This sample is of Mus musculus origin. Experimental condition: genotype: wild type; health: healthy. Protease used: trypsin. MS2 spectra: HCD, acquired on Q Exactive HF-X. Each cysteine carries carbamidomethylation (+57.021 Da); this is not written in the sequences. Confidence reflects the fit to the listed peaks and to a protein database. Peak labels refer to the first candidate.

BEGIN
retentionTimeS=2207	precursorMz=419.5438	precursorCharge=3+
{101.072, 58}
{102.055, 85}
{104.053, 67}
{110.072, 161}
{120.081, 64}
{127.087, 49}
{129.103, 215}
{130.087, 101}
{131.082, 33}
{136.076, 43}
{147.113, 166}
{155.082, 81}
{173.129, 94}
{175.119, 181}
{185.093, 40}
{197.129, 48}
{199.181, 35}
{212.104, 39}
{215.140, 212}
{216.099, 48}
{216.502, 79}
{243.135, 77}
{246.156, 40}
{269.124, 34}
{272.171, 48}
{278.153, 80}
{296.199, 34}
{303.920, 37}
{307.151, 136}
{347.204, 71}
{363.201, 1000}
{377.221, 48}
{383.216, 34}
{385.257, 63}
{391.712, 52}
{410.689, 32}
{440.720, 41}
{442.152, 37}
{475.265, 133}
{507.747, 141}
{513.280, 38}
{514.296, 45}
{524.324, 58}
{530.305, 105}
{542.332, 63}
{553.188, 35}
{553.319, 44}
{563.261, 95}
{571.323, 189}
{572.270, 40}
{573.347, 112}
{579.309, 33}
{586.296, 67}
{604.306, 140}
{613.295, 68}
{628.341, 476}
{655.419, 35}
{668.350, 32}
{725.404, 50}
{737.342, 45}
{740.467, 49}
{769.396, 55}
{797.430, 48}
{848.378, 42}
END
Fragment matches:
m/z 147.113: y1
m/z 278.153: y2
m/z 377.221: y3
m/z 573.347: y5
m/z 797.430: y7
m/z 507.747: y9++
m/z 572.270: y10++
m/z 243.135: b2
m/z 129.103: y1-H2O
m/z 130.087: y1-NH3
m/z 563.261: y10-H2O++
m/z 215.140: a2
m/z 296.199: PVV internal
m/z 442.152: GCSH internal
m/z 102.055: imm E
m/z 104.053: imm M
m/z 110.072: imm H
Sequences that fit:
  LEGCSHPVVMK	0.99
Modified residues: only the fixed ones; Error: +3.4 ppm; Cleavages seen: 7 of 10; Protein match: RNA polymerase II subunit A C-terminal domain phosphatase (Ctdp1, Q7TSG2); Position in protein: 111-121; Protein's organism: Mus musculus; Measured neutral mass: 1255.610 Da; Order taken from the database: G3-C4, S5-H6, P7-V8
Further peaks fit a co-eluting peptide: KVVQSLEQTAR, 3+, precursor 420.24. Ions: y1 175.119, y2 246.156, y3 347.204, y4 475.265, b5 542.332, y5 604.306, b6 655.419